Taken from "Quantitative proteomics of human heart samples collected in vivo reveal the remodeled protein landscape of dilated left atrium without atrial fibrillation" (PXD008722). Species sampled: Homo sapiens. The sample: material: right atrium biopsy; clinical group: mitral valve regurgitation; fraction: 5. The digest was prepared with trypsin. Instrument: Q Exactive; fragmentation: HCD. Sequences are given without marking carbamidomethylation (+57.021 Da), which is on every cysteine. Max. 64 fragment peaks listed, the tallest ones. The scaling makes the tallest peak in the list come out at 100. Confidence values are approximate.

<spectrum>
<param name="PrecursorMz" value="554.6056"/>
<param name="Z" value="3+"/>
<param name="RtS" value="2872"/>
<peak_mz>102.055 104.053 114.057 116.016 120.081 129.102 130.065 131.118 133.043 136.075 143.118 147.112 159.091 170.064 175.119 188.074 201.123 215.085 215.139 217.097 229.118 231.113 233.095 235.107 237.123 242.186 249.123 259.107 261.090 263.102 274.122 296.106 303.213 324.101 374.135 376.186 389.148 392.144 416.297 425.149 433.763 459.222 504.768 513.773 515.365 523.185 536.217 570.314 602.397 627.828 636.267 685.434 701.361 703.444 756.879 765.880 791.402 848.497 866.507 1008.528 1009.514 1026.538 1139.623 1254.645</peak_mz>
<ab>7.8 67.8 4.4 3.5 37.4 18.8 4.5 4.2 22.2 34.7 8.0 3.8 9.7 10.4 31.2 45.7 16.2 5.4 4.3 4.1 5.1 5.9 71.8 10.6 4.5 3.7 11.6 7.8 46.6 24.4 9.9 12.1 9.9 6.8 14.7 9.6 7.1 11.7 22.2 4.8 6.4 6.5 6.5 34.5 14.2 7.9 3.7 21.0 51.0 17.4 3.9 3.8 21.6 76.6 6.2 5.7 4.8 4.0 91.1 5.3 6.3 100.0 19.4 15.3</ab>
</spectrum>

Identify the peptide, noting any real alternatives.
MEFDICYTSVLKR 99%

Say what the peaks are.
{"102.055": "immonium E", "104.053": "immonium M", "120.081": "immonium F", "133.043": "immonium C(cam)", "136.075": "immonium Y", "175.119": "y1", "201.123": "int(DI-28)", "229.118": "int(DI)", "233.095": "a2", "235.107": "int(FD-28)", "242.186": "int(LK)", "261.090": "b2", "263.102": "int(FD)", "274.122": "int(IC)", "296.106": "int(CY-28)", "303.213": "y2", "324.101": "int(CY)", "374.135": "int(EFD-18)", "376.186": "int(FDI)", "389.148": "int(DIC)", "392.144": "int(EFD)", "416.297": "y3", "425.149": "int(CYT)", "504.768": "y8-18(2+)", "513.773": "y8(2+)", "515.365": "y4", "523.185": "b4", "536.217": "int(FDIC)", "570.314": "y9(2+)", "602.397": "y5", "627.828": "y10(2+)", "636.267": "b5", "685.434": "y6-18", "701.361": "y11(2+)", "703.444": "y6", "756.879": "y12-18(2+)", "765.880": "y12(2+)", "848.497": "y7-18", "866.507": "y7", "1008.528": "y8-18", "1009.514": "y8-17", "1026.538": "y8", "1139.623": "y9", "1254.645": "y10"}

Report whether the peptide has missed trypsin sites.
1, on the C-terminal side of K12.

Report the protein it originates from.
Phosphoglycerate mutase 2 (PGAM2, P15259), residues 50 to 62.

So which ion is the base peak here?
That peak, m/z 1026.538, is y8: the last 8 residues (CYTSVLKR), charge 1+.